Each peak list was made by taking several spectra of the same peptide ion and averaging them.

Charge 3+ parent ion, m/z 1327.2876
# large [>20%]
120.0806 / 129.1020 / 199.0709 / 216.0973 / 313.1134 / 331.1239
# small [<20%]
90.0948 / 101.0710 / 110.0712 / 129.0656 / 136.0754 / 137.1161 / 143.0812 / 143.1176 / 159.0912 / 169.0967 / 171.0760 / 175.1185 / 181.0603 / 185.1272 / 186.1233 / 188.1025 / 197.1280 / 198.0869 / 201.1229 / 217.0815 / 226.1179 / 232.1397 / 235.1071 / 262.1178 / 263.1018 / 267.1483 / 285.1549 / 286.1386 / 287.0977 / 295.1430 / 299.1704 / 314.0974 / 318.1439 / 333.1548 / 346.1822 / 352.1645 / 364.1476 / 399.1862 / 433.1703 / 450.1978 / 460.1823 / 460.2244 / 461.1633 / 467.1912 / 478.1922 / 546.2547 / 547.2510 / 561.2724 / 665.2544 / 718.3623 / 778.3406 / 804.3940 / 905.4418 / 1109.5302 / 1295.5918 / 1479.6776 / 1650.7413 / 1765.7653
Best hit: NTDFFGLVDGLNFAVQYQGKN(+0.98)GNPSGEGFTSGVTNNGR, 0.85; none of these, 0.15
PTMs: deamidation on N21 | Formula: C173H255N49O60 | Monoisotopic mass: 3978.8409 Da | Protein: Outer membrane porin C (ompC, P06996) | Residues: 154-191 | Taxon: Escherichia coli | Order not shown by the fragments: N1-T2, F5-K20, G22-N23, P24-S25, G26-E27, G28-F29, S31-V33
Annotation: 175.12 is y1 | 232.14 is y2 | 346.18 is y3 | 460.22 is y4 | 561.27 is y5 | 804.39 is y8 | 905.44 is y9 | 1109.53 is y11 | 1295.59 is y13 | 1479.68 is y15 | 1650.74 is y17 | 1765.77 is y18 | 216.10 is b2 | 331.12 is b3 | 478.19 is b4 | 198.09 is b2-18 | 199.07 is b2-17 | 313.11 is b3-18 | 314.10 is b3-17 | 460.18 is b4-18 | 461.16 is b4-17 | 665.25 is b6-17 | 778.34 is b7-17 | 188.10 is a2 | 450.20 is a4 | 186.12 is internal GK | 201.12 is internal VT | 217.08 is internal TD | 235.11 is internal DF-28 | 262.12 is internal NF | 263.10 is internal DF | 267.15 is internal FF-28 | 285.15 is internal GLN | 286.14 is internal DGL | 287.10 is internal N(+0.98)GN | 295.14 is internal FF | 299.17 is internal AVQ | 333.15 is internal NFA | 352.16 is internal FFG | 364.15 is internal TDF | 467.19 is internal DFFG | 101.07 is Imm-Q | 120.08 is Imm-F | 136.08 is Imm-Y

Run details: The sample under study is from Escherichia coli. Ion dissociation was performed by HCD.